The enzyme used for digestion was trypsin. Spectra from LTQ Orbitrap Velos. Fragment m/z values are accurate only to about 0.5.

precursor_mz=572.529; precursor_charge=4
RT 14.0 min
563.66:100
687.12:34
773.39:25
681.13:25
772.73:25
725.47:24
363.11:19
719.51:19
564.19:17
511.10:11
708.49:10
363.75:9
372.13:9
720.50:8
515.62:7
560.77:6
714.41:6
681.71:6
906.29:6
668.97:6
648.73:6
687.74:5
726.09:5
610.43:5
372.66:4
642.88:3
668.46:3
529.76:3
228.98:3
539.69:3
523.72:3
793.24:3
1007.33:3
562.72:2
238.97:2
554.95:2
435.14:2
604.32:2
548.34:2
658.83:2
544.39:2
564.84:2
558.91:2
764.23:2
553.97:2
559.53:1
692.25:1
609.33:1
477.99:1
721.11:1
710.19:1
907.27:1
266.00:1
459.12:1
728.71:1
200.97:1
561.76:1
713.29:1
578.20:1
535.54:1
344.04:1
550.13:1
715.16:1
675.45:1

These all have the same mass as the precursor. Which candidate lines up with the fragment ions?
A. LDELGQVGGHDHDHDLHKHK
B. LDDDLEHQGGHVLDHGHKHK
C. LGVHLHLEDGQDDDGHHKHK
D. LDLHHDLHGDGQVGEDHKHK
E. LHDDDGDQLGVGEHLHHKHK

LDDDLEHQGGHVLDHGHKHK, option B. How many b and y ions does each candidate match? 11 for A, 19 for B, 11 for C, 8 for D and 7 for E.

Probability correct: 0.99
Labelled peaks: 228.98 (b2+) | 372.13 (y6++) | 529.76 (y14+++) | 681.13 (y18-H2O+++) | 687.12 (y18+++) | 708.49 (b19-H2O+++) | 719.51 (y19-H2O+++) | 772.73 (b14++)